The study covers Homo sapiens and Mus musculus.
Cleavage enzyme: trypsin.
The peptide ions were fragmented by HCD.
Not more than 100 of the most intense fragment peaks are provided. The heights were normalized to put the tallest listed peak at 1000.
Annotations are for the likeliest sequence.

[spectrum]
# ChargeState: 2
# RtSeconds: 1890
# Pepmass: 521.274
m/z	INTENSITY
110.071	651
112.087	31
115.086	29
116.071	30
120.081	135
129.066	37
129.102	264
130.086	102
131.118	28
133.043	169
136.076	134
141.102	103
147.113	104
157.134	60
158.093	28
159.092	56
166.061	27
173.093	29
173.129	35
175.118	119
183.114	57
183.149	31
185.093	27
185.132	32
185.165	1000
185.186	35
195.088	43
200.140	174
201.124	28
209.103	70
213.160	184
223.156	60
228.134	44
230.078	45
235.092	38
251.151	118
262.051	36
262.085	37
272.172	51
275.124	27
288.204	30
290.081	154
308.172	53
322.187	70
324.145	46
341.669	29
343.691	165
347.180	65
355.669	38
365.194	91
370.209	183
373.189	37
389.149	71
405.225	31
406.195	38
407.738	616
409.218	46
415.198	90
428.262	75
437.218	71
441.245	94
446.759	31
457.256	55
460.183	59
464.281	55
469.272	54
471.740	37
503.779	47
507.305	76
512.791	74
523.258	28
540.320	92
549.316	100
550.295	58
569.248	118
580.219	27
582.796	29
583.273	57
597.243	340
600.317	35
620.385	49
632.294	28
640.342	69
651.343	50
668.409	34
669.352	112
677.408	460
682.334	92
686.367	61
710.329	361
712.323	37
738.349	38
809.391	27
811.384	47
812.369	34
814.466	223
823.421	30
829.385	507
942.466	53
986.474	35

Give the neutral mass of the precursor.
Computed: 1040.533 Da. Method: (m/z − 1.00728) × 2.

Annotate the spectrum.
110.07 = H immonium, 133.04 = C(cam) immonium, 185.17 = a(2), 213.16 = b(2), 308.17 = int VAH, 322.19 = int AHI, 370.21 = y(3), 373.19 = b(3), 389.15 = int C[Carbamidomethyl]EV, 406.20 = y(7)-18^2+, 415.20 = y(7)^2+, 441.25 = y(4), 460.18 = int C[Carbamidomethyl]EVA, 471.74 = y(8)^2+, 540.32 = y(5), 651.34 = y(6)-18, 669.35 = y(6), 809.39 = b(7), 811.38 = y(7)-18, 829.39 = y(7), 942.47 = y(8)

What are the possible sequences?
VIC[Carbamidomethyl]EVAHIT - secure, 99%

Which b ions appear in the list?
b2, b3 and b7.

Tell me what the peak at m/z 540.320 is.
The ion y(5) gives the peak at m/z 540.320; it corresponds to the last 5 residues (VAHIT), charge 1+.